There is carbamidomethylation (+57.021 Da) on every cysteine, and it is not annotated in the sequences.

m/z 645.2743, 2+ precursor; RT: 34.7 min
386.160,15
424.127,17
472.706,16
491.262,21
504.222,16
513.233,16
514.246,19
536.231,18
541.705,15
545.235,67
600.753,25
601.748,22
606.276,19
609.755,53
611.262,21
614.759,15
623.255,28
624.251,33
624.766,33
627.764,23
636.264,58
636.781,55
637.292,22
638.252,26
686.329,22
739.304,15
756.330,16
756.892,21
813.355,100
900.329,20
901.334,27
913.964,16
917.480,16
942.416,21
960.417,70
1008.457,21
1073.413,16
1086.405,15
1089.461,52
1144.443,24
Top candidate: AEEFGNETWGK plus a sodium ion in place of a proton (+21.982 Da), site not determined
Reliability: 90%
Other contenders: none
Peaks accounted for:
491.262 y4
536.231 y9-H2O^2
545.235 y9^2
600.753 y10-H2O^2
609.755 y10^2
636.264 parent-H2O^2
739.304 y6-NH3
756.330 y6
813.355 y7
900.329 b8
942.416 y8-H2O
960.417 y8
1086.405 b9
1089.461 y9

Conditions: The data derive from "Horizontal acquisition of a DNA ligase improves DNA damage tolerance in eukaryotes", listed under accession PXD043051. The sample was taken from Adineta vaga. Recorded for this sample: material: whole animal soluble protein extract. Protease used: trypsin. Tandem mass spectra were obtained on timsTOF Pro.